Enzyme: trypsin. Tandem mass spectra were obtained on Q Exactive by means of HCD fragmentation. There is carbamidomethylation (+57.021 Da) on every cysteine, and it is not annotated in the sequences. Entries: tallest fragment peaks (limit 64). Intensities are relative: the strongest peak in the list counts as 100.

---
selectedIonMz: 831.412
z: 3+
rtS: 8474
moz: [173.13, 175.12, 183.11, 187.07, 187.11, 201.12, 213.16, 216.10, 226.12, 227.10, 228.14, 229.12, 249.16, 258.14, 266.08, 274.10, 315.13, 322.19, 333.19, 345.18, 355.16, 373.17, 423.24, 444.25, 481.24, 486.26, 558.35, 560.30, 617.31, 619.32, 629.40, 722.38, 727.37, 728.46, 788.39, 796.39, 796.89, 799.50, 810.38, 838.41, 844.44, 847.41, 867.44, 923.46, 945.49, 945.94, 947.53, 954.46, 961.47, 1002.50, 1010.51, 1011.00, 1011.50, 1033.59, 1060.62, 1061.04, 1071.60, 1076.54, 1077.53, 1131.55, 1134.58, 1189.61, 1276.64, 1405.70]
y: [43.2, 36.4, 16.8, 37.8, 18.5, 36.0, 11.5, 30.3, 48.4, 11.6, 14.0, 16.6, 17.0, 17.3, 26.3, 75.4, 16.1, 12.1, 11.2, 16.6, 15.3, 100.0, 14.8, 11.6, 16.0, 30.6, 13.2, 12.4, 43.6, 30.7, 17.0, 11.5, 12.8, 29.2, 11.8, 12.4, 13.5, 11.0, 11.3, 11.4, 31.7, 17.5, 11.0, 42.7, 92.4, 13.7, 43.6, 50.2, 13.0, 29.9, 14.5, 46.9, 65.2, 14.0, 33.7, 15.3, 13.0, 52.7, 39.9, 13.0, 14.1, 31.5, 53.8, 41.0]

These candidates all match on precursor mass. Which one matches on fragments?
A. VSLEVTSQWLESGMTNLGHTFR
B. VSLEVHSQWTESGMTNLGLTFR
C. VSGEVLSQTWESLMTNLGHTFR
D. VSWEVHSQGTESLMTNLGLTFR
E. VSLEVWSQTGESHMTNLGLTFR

C
Matched b and y fragment ions: 9 for A, 5 for B, 16 for C, 4 for D and 7 for E.

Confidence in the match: 0.99
Assigned peaks: b4 at 373.17, y8 at 945.49, internal SGE at 274.10, y17++ isotope at 1011.50, y11 at 1276.64, y9 at 1076.54, y16++ at 954.46, b3-H2O at 226.12, y17++ at 1011.00, y5 at 617.31, internal LS-CO at 173.13, y12 at 1405.70, b20-NH3++ at 1077.53, internal GE at 187.07, y1 at 175.12, internal LS at 201.12, y7 at 844.44, y10 at 1189.61, internal SQ at 216.10, y17-NH3++ at 1002.50, b2 at 187.11, internal LS-H2O at 183.11, internal EV at 229.12, a4 at 345.18, b4-H2O at 355.16, y3 at 423.24, internal NL at 228.14, y16-NH3++ at 945.94, y13++ isotope at 796.89, y4 at 560.30, y13++ at 796.39, y2 at 322.19, internal VL at 213.16, y14-NH3++ at 838.41